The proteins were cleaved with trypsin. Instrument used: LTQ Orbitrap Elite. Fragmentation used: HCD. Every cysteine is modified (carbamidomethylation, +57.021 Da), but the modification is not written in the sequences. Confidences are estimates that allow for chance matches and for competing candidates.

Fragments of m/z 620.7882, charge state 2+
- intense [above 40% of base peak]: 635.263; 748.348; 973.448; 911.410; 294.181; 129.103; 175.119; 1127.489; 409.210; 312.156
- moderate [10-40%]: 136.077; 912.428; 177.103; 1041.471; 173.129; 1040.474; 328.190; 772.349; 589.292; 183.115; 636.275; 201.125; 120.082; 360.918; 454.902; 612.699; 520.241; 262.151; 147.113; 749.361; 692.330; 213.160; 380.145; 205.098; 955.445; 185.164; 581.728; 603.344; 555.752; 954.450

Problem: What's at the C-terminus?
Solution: The residue is arginine (R).

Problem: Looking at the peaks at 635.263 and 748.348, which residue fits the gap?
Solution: Gap of 113.085 observed, consistent with residue mass 113.084 for leucine or isoleucine (L/I).

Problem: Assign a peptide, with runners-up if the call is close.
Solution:
  LSEYLDEESR, very strong

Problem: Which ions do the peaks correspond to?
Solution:
- 136.08: imm Y
- 173.13: a2
- 175.12: y1
- 183.12: b2-H2O
- 201.13: b2
- 262.15: y2
- 312.16: b3-H2O
- 380.15: int(SEY)
- 520.24: y4
- 635.26: y5
- 748.35: y6
- 911.41: y7
- 1127.49: y9

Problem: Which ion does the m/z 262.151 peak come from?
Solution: Identity of m/z 262.151: y2 - the last 2 residues (SR), charge 1+.